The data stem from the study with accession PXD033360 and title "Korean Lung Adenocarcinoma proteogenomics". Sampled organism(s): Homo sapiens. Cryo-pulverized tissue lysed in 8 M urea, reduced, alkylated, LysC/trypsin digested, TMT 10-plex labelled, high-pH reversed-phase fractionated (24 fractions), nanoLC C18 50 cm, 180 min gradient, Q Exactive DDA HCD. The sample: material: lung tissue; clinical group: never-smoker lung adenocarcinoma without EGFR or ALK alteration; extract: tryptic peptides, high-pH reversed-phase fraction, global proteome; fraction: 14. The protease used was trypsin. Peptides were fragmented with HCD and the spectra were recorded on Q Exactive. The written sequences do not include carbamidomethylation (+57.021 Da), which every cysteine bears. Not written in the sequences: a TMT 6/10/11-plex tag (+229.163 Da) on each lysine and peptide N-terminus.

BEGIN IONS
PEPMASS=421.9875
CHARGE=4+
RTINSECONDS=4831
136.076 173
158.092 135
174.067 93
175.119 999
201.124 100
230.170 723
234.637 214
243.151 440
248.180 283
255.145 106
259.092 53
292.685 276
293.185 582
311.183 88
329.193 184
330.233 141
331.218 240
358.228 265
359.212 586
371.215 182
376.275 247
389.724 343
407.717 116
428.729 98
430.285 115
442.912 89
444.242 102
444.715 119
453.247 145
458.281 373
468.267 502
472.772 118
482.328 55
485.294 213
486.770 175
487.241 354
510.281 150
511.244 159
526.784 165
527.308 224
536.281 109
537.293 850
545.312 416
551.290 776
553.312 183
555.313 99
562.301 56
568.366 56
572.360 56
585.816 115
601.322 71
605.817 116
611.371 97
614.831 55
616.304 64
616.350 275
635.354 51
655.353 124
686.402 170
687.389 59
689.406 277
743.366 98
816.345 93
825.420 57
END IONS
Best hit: EVSAAREEVPGRR
Match confidence: 0.99
Matched intensity: 53%
Bonds covered: 10 of 12
Matched peaks: 175.119 y1, 551.290 b8 2+, 230.170 whole tag, 359.212 b1, 468.267 y4-NH3, 243.151 y4 2+, 545.312 b3, 458.281 b2, 292.685 y5 2+, 616.350 b4, 331.218 y2, 234.637 y4-NH3 2+, 485.294 y4, 371.215 y3-NH3, 486.770 b7 2+, 526.784 y9-NH3 2+, 158.092 y1-NH3, 655.353 y12-NH3 2+, 605.817 y11-NH3 2+, 430.285 a2, 442.912 y12 3+, 311.183 internal PGR, 687.389 b5, 825.420 y7-NH3, 562.301 y10-NH3 2+, 259.092 internal EE